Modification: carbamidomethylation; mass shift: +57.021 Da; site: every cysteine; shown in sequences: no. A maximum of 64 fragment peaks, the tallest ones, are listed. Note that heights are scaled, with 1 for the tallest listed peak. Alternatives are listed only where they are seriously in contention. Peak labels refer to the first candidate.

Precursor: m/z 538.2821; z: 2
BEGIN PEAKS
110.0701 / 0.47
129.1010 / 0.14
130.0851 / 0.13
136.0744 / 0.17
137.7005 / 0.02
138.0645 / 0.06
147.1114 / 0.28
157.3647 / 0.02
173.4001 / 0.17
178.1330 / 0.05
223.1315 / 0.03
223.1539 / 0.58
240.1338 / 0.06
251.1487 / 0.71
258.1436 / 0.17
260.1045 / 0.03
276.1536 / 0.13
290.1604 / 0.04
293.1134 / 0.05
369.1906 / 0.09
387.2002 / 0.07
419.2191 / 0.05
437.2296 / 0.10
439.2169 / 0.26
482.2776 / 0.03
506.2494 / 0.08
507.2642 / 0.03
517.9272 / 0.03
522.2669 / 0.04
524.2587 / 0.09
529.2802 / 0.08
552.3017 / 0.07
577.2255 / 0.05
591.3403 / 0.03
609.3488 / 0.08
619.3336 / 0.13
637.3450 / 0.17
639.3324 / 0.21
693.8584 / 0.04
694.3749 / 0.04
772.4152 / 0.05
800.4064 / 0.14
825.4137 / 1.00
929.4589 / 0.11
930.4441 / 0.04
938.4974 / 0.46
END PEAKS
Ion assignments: y1 +K 147.1114 | y2 +E 276.1536 | y3 +Y 439.2169 | y4 +I 552.3017 | y5 +S 639.3324 | y6 +W 825.4137 | y7 +L 938.4974 | b2 +HL 251.1487 | b3 +W 437.2296 | b4 +S 524.2587 | b5 +I 637.3450 | b6 +Y 800.4064 | b7 +E 929.4589 | y1-H2O 129.1010 | y1-NH3 130.0851 | y2-H2O 258.1436 | b3-H2O 419.2191 | b4-H2O 506.2494 | b5-H2O 619.3336 | a2 223.1539 | a5 609.3488 | a6 772.4152 | p-H2O++ 529.2802 | internal YE 293.1134 | internal LWS-H2O 369.1906 | internal LWS 387.2002 | imm. H 110.0701 | imm. Y 136.0744
Best match: HLWSIYEK
Probability correct: 0.99
Modified residues: none | Precursor error: -0.2 ppm | Matched intensity: 88% | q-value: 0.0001 | Organism: Ferrimicrobium acidiphilum | Observed mass: 1074.550 Da

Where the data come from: Organism: Ferrimicrobium acidiphilum DSM 19497. Recorded for this sample: run type: fraction series; strain: DSM 19497; material: cells; fraction: basic reverse phase fraction 11. The protease used was trypsin. MS2 spectra: HCD, acquired on Orbitrap Fusion.